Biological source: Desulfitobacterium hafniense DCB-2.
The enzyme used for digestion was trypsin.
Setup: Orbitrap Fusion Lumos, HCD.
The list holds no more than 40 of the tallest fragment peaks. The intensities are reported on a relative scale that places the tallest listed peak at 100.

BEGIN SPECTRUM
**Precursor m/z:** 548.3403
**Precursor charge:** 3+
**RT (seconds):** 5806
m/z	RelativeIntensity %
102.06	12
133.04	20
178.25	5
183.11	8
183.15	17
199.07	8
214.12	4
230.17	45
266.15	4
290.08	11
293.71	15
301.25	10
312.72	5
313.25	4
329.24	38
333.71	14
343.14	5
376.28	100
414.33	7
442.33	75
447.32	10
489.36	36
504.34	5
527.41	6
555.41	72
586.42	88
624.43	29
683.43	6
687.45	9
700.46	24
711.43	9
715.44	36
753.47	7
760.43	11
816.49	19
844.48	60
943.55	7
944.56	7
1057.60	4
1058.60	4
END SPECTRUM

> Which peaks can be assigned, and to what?
102.06 -> immonium E; 133.04 -> immonium C(cam); 214.12 -> int VN; 230.17 -> cleaved tag; 290.08 -> int C[Carbamidomethyl]E; 293.71 -> y3++; 301.25 -> a1; 329.24 -> b1; 376.28 -> y1; 414.33 -> a2; 442.33 -> b2; 489.36 -> y2; 527.41 -> a3; 555.41 -> b3; 586.42 -> y3; 683.43 -> y4-NH3; 687.45 -> a4; 700.46 -> y4; 715.44 -> b4; 816.49 -> a5; 844.48 -> b5; 943.55 -> b6; 944.56 -> b6 iso1; 1057.60 -> b7; 1058.60 -> b7 iso1

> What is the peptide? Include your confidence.
#1 [TMT6plex]-VIIC[Carbamidomethyl]EVNPIK[TMT6plex] | near certain, 99%

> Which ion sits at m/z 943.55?
m/z 943.55 is due to b6, that is, the first 6 residues (VIICEV), charge 1+.

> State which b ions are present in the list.
b1, b2, b3, b4, b5, b6 and b7.

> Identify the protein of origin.
Adenosylhomocysteinase (ahcY, B8G010), residues 244 to 253.

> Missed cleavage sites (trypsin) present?
Missed sites: 0.